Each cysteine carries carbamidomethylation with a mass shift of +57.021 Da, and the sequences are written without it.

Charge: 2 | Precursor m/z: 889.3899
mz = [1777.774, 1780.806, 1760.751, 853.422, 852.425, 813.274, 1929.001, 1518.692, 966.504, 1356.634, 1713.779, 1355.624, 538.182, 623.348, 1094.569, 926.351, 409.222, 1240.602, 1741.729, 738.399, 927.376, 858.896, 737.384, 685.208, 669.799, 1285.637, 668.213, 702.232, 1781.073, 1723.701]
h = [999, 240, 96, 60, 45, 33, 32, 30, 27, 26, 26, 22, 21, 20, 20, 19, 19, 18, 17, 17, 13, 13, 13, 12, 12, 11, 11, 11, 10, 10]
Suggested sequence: DGSYDM(ox)QIDNK(hib)SFR
Estimated probability: 0.40
Precursor neutral mass: 1776.765 Da
Annotation:
ion	m/z
prec	1777.774
y6	852.425
b7	813.274
y11	1518.692
y10 13C	1356.634
y10	1355.624
b5	538.182
y4	623.348
b8	926.351
y3	409.222
y9	1240.602
y5	737.384
b6	685.208
y10-NH3 2+	669.799

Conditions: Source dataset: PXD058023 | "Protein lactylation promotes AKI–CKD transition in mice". Sample: Mus musculus. Sample conditions: material: kidney. The protease used was trypsin. For these measurements the instrument was timsTOF Pro. Multiply charged fragments may be listed at their singly charged m/z, since the data were charge-deconvoluted.